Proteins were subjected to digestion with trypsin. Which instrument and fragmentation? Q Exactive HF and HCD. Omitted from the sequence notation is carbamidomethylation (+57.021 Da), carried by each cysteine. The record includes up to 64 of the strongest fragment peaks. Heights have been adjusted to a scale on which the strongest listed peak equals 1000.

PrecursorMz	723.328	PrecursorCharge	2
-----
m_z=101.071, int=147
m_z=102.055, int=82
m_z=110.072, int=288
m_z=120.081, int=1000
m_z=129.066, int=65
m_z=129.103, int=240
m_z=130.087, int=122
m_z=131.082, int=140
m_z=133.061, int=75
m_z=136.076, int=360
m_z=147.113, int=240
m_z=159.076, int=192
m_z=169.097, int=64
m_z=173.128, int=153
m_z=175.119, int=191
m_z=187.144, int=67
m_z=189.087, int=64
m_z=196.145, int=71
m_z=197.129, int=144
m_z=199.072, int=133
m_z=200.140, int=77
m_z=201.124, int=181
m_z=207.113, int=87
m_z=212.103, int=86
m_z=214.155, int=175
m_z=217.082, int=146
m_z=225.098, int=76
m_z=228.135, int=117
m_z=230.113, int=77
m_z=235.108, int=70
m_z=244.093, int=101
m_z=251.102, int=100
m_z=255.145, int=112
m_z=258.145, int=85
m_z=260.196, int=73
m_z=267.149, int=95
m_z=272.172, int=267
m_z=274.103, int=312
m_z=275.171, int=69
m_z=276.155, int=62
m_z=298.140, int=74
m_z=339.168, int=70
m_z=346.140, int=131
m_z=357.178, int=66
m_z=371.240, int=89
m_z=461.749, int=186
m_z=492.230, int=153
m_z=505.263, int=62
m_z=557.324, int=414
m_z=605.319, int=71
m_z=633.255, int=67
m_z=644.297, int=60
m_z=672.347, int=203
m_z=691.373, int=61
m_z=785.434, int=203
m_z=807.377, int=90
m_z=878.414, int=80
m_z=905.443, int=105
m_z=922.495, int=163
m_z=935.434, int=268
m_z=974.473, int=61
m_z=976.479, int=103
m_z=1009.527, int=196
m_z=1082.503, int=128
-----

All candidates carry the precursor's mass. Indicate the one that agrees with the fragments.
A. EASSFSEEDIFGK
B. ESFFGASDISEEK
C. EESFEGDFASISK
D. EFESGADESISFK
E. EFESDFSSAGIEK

Option: B; peptide: ESFFGASDISEEK.

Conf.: 0.99
Peaks accounted for:
102.055 a1
120.081 Imm-F
129.103 y1-H2O
130.087 y1-NH3
147.113 y1
189.087 a2
199.072 b2-H2O
217.082 b2
258.145 y2-H2O
274.103 int ASD
276.155 y2
346.140 b3-H2O
492.230 y4
605.319 y5
807.377 y7
878.414 y8
935.434 y9
1082.503 y10